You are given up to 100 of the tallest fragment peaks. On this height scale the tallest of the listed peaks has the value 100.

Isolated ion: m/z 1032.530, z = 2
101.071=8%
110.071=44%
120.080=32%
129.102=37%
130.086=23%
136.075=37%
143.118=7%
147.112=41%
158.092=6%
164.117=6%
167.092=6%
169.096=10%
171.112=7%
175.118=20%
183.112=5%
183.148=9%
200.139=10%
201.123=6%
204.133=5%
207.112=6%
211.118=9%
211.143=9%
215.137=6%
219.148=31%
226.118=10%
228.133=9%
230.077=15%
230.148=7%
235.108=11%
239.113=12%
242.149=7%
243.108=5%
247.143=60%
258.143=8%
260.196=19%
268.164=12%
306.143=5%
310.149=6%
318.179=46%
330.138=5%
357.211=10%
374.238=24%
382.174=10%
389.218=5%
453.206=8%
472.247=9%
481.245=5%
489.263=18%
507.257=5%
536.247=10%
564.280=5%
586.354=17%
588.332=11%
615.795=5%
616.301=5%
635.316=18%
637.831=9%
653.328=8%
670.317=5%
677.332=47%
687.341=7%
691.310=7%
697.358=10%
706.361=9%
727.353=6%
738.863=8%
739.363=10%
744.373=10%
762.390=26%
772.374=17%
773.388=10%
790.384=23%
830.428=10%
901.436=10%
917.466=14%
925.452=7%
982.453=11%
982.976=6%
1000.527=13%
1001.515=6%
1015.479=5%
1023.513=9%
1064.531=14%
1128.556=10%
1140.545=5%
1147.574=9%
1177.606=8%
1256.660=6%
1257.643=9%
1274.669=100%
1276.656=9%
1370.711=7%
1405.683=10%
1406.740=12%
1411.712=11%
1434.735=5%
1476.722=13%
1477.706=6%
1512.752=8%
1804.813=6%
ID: VFAYATHPIFSGNAVDNIK
Reliability: 99%
Explained intensity: 71% | Cleavages seen: 16 of 18 | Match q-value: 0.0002 | Observed mass: 2063.045 Da | Residues the ladder does not order: V1-F2, G12-N13
Peak identities: 110.071: imm. H | 120.080: imm. F | 129.102: y1-H2O | 130.086: y1-NH3 | 136.075: imm. Y | 143.118: int(AV-CO) | 147.112: y1 | 171.112: int(AV) | 183.148: int(PI-CO) | 200.139: int(NI-CO) | 207.112: int(AY-CO) | 211.118: int(TH-CO) | 211.143: int(PI) | 219.148: a2 | 228.133: int(NI) | 230.077: int(DN) | 235.108: int(AY) | 239.113: int(TH) | 243.108: int(GNA) | 247.143: b2 | 260.196: y2 | 306.143: int(AYA) | 310.149: int(ATH) | 318.179: b3 | 330.138: int(SGNA) | 357.211: y3-NH3 | 374.238: y3 | 382.174: int(FAY) | 481.245: b4 | 489.263: y4 | 588.332: y5 | 635.316: b6-H2O | 637.831: y12²⁺ | 653.328: b6 | 697.358: y13-H2O²⁺ | 706.361: y13²⁺ | 738.863: b14²⁺ | 739.363: b14²⁺ 13C | 762.390: a7 | 772.374: b7-H2O | 790.384: b7 | 830.428: y8 | 917.466: y9 | 1000.527: b9 | 1023.513: precursor-H2O²⁺ | 1064.531: y10 | 1147.574: b10 | 1177.606: y11 | 1256.660: y12-H2O | 1257.643: y12-NH3 | 1274.669: y12 | 1405.683: b13 | 1411.712: y13 | 1476.722: b14 | 1512.752: y14

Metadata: Cleavage enzyme: trypsin. Fragmentation by HCD; spectra measured on Q Exactive HF.